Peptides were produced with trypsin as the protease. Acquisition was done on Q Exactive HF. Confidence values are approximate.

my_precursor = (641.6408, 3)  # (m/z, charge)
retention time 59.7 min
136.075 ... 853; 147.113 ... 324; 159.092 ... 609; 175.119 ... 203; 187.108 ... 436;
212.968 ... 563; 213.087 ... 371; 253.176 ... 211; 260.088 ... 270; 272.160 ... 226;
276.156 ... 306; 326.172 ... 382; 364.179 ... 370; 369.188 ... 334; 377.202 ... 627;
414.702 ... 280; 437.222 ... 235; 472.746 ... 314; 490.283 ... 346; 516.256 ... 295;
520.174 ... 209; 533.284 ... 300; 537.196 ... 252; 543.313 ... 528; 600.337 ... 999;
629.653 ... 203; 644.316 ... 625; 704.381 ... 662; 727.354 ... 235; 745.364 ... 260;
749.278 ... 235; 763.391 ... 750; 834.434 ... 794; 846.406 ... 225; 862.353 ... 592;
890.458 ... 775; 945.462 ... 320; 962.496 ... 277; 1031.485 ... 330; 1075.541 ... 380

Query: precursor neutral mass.
By the relation M = (m/z − 1.00728) × 3, M is 1921.901 Da.

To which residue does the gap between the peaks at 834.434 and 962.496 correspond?
It works out to 128.062, which fits glutamine (Q) (residue mass 128.059).

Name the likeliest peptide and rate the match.
SGDYNPDLVQAYGPGLEK 0.99

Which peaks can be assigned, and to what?
136.075 immonium Y
147.113 y1
213.087 PD internal
260.088 b3
272.160 y5^2
276.156 y2
326.172 PDL internal
472.746 y9-H2O^2
520.174 b5-NH3
537.196 b5
543.313 y5
600.337 y6
749.278 b7
763.391 y7
834.434 y8
862.353 b8
945.462 y9-NH3
962.496 y9

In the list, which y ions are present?
y1, y2, y5, y6, y7, y8 and y9.

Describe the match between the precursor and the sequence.
Calculated m/z: 641.6425; error: -2.7 ppm.

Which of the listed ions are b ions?
b3, b5, b7 and b8.